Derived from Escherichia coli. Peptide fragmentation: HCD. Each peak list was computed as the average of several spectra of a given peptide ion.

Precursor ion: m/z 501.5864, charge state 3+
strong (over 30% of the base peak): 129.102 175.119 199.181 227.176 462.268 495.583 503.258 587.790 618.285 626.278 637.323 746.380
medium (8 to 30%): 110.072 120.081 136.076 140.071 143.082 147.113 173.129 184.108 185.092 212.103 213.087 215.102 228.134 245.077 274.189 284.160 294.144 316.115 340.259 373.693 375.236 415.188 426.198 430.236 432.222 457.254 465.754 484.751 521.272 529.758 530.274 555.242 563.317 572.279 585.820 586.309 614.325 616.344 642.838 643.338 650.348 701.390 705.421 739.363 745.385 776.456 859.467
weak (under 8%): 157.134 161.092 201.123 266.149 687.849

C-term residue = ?
R, arginine.

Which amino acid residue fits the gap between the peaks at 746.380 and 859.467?
Subtraction gives 113.087, which matches the residue mass of leucine or isoleucine (L/I) (113.084).

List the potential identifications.
QTVDEALKDAQT(fo)R
Confidence: near certain, 99%
Next best: nothing close

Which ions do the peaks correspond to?
175.119 y1, 432.222 y3, 503.258 y4, 618.285 y5, 746.380 y6, 373.693 y6++, 859.467 y7, 430.236 y7++, 465.754 y8++, 530.274 y9++, 587.790 y10++, 637.323 y11++, 687.849 y12++, 521.272 y9-H2O++, 212.103 b2-H2O, 213.087 b2-NH3, 426.198 b4-H2O, 555.242 b5-H2O, 626.278 b6-H2O, 739.363 b7-H2O, 495.583 prec-H2O+++, 173.129 TV-CO internal, 201.123 TV internal, 215.102 VD internal, 245.077 DE internal, 316.115 DEA internal, 415.188 VDEA internal

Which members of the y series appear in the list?
y1, y3, y4, y5, y6, y7, y8, y9, y10, y11 and y12.

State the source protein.
Maltose/maltodextrin-binding periplasmic protein (malE, P0AEX9), residues 381 to 393.

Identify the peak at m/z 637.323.
m/z 637.323 is labelled y11++, which refers to the last 11 residues (VDEALKDAQTR), charge 2+.